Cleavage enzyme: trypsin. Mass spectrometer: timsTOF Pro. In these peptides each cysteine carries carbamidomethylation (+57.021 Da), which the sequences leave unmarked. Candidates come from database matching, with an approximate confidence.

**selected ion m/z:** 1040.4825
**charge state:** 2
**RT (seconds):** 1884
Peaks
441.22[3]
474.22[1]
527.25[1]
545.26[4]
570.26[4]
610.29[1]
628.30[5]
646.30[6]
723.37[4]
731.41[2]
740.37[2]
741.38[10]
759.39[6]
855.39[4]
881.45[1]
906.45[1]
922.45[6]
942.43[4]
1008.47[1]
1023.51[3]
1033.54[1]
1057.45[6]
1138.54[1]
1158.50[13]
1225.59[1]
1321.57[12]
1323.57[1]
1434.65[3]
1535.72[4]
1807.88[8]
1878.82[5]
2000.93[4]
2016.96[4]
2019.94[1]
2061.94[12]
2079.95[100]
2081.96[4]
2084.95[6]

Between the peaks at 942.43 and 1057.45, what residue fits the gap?
A gap of 115.02 fits aspartate (D), residue mass 115.03.

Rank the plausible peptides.
SIASDATLYTDSN(+0.98)GLEFM(+15.99)K
Est. probability: 0.99

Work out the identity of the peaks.
precursor 2079.95, y10 1158.50, y11 1321.57, b8-H2O 741.38, b8 759.39, b7 646.30, b9 922.45, y9 1057.45, b7-H2O 628.30, y4 570.26, y8 942.43, y7 855.39, b6 545.26, y13 1535.72, y12 1434.65, b10 1023.51, y3 441.22, y6 740.37, b6-H2O 527.25, b11 1138.54, b13-NH3 1323.57, b5 474.22

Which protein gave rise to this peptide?
Alpha-mannosidase (L917_08049, W2L8Z6), residues 726 to 744 (not unique: other genes encoding it, 4).